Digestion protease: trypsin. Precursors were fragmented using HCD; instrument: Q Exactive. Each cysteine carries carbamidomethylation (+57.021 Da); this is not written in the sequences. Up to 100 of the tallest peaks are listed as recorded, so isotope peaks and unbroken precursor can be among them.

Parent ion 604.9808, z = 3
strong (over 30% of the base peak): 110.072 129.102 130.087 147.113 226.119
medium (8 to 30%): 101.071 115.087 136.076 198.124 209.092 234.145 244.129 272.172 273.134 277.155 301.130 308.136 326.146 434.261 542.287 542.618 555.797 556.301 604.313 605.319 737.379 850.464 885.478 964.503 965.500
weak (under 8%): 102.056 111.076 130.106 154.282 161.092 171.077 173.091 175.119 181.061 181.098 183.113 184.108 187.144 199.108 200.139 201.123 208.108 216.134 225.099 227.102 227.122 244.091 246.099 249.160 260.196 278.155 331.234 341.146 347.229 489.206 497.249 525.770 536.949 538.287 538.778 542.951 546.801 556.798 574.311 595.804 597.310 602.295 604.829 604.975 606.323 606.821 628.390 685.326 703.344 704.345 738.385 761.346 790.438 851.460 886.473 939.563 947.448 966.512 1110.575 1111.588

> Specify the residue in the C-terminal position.
That is lysine (K).

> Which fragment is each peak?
{"147.113": "y1 +K", "234.145": "y2 +S", "347.229": "y3 +L", "434.261": "y4 +S", "885.478": "y8", "555.797": "y10++ +PQ", "542.287": "y14+++", "326.146": "b3 +TSH", "489.206": "b4 +Y", "602.295": "b5 +L", "703.344": "b6 +T", "129.102": "y1-H2O", "130.087": "y1-NH3", "216.134": "y2-H2O", "546.801": "y10-H2O++", "597.310": "y11-H2O++", "171.077": "b2-H2O", "308.136": "b3-H2O", "685.326": "b6-H2O", "161.092": "a2", "604.975": "precursor+++", "181.098": "internal TP-H2O", "183.113": "internal LS-H2O", "198.124": "internal PQ-CO", "199.108": "internal TP", "201.123": "internal LS", "225.099": "internal SH", "226.119": "internal PQ", "249.160": "internal YL-CO", "273.134": "internal HY-CO", "277.155": "internal YL", "301.130": "internal HY", "101.071": "immonium Q", "110.072": "immonium H", "136.076": "immonium Y", "111.076": "immonium H 13C", "130.106": "y1-H2O 13C", "227.122": "internal PQ 13C", "542.618": "y14+++ 13C", "542.951": "y14+++ 13C2", "556.301": "y10++ 13C", "556.798": "y10++ 13C2", "704.345": "b6 13C", "886.473": "y8 13C"}

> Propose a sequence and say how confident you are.
TSHYLTPQSNHLSLSK [99%]